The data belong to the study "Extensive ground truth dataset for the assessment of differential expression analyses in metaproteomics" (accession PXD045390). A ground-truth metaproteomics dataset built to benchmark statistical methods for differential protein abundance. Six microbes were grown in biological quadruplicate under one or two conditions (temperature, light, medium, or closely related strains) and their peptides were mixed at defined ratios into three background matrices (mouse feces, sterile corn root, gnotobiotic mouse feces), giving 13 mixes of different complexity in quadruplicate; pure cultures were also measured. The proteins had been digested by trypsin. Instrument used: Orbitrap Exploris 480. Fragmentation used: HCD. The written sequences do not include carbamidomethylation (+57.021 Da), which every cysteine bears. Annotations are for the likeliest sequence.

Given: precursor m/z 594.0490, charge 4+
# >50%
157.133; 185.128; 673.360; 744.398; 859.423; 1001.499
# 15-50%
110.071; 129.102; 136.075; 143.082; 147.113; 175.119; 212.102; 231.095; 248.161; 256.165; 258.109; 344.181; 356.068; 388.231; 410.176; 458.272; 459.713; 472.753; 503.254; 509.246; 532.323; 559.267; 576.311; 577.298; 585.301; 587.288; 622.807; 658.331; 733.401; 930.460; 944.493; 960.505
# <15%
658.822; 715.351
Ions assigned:
immonium H	110.071
y1	175.119
internal VVG	256.165
b9^2	410.176
b10^2	459.713
y8^2	472.753
b11^2	509.246
y4	532.323
b13^2	587.288
b14^2	622.807
b15^2	658.331
b16^2	715.351
y6	733.401
y8	944.493
y19^2	960.505
Leading candidate: HTGTGGGNHVVVGAANPNNSPFLR [90%]
Modifications: none
Elemental formula: C101H157N35O32
Theoretical neutral mass: 2372.1734 Da
Explained intensity: 32%
Cleavages seen: 11 of 23
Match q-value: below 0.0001
Order taken from the database: H1-G5, G6-H9, V12-G13, P17-N18, N19-S20, P21-L23